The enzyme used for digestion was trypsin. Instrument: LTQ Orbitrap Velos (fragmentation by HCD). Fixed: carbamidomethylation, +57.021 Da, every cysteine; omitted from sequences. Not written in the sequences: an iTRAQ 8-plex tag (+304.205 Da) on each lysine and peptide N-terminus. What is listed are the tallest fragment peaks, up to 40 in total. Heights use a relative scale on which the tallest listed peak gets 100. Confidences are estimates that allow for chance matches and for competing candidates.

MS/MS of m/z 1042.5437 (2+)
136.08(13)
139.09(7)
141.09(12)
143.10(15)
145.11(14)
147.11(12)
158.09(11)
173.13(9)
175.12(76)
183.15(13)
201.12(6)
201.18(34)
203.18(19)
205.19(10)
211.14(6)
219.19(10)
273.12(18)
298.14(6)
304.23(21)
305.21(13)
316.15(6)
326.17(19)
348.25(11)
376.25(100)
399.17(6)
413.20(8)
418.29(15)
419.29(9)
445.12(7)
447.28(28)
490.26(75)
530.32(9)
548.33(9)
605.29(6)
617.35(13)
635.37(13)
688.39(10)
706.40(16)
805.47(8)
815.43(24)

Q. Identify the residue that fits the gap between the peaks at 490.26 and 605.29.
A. The two peaks differ by 115.03; this matches aspartate (D), residue mass 115.03.

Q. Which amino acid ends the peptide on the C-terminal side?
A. The residue is arginine (R).

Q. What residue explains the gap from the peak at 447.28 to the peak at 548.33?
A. The gap comes to 101.05. The residue that fits is threonine (T), residue mass 101.05.

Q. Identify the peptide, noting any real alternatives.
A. {"AATSAVTAYEPLDSLDR": "99%"}

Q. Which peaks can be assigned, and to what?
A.
y1 175.12
y4 490.26
y5 605.29
y7 815.43
b1 376.25
b2 447.28
b3 548.33
b4 635.37
b5 706.40
b6 805.47
y1-NH3 158.09
y2-NH3 273.12
b3-H2O 530.32
b4-H2O 617.35
b5-H2O 688.39
a1 348.25
a2 419.29
VT-CO internal 173.13
PL-CO internal 183.15
VT internal 201.12
PL internal 211.14
LDS-H2O internal 298.14
LDS internal 316.15
PLD internal 326.17
PLDS internal 413.20
immonium Y 136.08
tag ion 305.21

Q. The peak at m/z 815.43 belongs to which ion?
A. m/z 815.43 is y7: the last 7 residues (PLDSLDR), charge 1+.

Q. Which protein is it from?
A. RNA-binding protein 15 (Rbm15, M0R3Z8, Rattus norvegicus), residues 599 to 615.

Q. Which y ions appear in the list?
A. y1, y4, y5 and y7.

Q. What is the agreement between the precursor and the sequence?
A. The error is -0.6 ppm, given a calculated m/z of 1042.5443.